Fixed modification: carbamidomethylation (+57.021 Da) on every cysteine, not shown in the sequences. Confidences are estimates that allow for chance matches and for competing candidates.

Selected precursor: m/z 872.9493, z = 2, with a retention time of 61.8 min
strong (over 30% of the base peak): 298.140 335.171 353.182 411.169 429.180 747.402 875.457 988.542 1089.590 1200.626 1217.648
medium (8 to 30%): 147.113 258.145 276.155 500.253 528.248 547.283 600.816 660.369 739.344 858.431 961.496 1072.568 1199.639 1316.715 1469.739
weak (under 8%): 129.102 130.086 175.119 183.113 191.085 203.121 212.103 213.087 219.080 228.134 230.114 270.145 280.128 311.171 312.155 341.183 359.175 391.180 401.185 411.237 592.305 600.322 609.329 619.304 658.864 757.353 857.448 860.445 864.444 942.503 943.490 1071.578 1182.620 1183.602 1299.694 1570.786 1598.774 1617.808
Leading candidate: (-17.03)-QVSMVQTLQSLRDEK [0.99]
Modified residues: cyclisation to pyroglutamate on the N-terminus | Formula: C73H125N21O26S | Calculated mass: 1743.8825 Da | Error: +0.9 ppm | Backbone bonds with an ion: 12 of 14 | Protein match: Rho family-interacting cell polarization regulator 2 (RIPOR2, Q9Y4F9) | Protein's organism: Homo sapiens | Residues the ladder does not order: Q1-S3
Ion assignments:
129.102 y1-H2O
130.086 y1-NH3
147.113 y1
183.113 a2
191.085 int. SM-CO
212.103 int. QT-H2O
219.080 int. SM
228.134 int. VQ
230.114 int. QT
258.145 y2-H2O
270.145 a3
276.155 y2
280.128 b3-H2O
298.140 b3
359.175 int. MVQ
391.180 y3
401.185 a4
411.169 b4-H2O
429.180 b4
500.253 a5
528.248 b5
547.283 y4
600.322 y10-H2O^2
600.816 y10-NH3^2
609.329 y10^2
658.864 y11^2
660.369 y5
739.344 b7-H2O
747.402 y6
757.353 b7
857.448 y7-H2O
858.431 y7-NH3
875.457 y7
988.542 y8
1071.578 y9-H2O
1072.568 y9-NH3
1089.590 y9
1199.639 y10-H2O
1200.626 y10-NH3
1217.648 y10
1299.694 y11-NH3
1316.715 y11
1469.739 b13
1570.786 a14
1598.774 b14

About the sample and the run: Species of origin: Homo sapiens. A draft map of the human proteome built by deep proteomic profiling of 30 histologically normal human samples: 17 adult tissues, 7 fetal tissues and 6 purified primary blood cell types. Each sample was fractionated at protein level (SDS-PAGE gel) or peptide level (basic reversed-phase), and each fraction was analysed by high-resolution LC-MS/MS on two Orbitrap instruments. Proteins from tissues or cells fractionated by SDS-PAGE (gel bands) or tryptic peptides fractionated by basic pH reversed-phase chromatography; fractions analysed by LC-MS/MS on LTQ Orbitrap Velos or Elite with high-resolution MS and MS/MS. Sample conditions: clinical group: histologically normal; time: adult; material: CD4+ T cells; extract: basic reversed-phase peptide fractionation; method: basic reversed-phase fractionation, LTQ Orbitrap Elite; fraction: 21. enzyme=trypsin. Fragmentation type: HCD.